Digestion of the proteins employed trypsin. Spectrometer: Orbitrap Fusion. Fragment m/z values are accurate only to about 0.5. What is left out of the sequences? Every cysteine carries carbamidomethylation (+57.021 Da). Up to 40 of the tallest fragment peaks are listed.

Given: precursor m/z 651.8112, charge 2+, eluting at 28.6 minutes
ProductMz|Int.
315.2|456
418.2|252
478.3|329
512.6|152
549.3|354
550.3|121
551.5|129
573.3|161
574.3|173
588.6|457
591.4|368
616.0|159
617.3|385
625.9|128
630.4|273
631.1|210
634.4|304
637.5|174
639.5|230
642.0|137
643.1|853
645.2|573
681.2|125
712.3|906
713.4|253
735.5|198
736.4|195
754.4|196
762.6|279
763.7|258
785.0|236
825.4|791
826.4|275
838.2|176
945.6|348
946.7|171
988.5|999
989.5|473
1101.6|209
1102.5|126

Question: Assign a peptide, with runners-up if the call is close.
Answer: {"NSLYLYMDGAR": 0.99}

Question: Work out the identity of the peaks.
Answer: y4 at 418.2; y5 at 549.3; y6 at 712.3; y7 at 825.4; y8 at 988.5; y9 at 1101.6; y9++ at 551.5; b3 at 315.2; b4 at 478.3; b5 at 591.4; b6 at 754.4; b5-H2O at 573.3; b5-NH3 at 574.3; precursor-H2O++ at 643.1; y5 isotope at 550.3; y6 isotope at 713.4; y7 isotope at 826.4; y8 isotope at 989.5; y9 isotope at 1102.5

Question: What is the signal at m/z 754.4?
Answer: The signal at m/z 754.4 corresponds to b6, namely the first 6 residues (NSLYLY), charge 1+.